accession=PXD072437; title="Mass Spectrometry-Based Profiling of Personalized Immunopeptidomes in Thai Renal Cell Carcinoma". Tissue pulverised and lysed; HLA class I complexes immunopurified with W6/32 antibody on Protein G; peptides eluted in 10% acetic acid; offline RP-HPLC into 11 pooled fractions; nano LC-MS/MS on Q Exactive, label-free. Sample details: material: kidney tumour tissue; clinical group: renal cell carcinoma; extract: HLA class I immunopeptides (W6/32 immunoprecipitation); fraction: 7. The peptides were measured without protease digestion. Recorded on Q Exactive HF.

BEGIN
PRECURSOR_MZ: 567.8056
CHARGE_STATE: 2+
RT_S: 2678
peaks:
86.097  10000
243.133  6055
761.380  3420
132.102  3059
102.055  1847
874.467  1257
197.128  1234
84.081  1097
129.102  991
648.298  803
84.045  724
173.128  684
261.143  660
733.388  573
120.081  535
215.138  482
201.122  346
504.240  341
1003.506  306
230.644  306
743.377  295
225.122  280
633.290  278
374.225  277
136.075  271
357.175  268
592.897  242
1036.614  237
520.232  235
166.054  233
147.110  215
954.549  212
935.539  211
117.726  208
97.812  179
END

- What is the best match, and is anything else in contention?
  KEFDAGIIEL (near certain)

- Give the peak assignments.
  imm L/I 86.097, y2-H2O 243.133, b7 761.380, y1 132.102, imm E 102.055, b8 874.467, imm K-NH3 84.081, b6 648.298, imm E-H2O 84.045, y2 261.143, a7 733.388, imm F 120.081, b9 1003.506, b7-H2O 743.377, y3 374.225, internal-DAGI 357.175, b4 520.232

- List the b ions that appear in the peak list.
  b4, b6, b7, b8 and b9.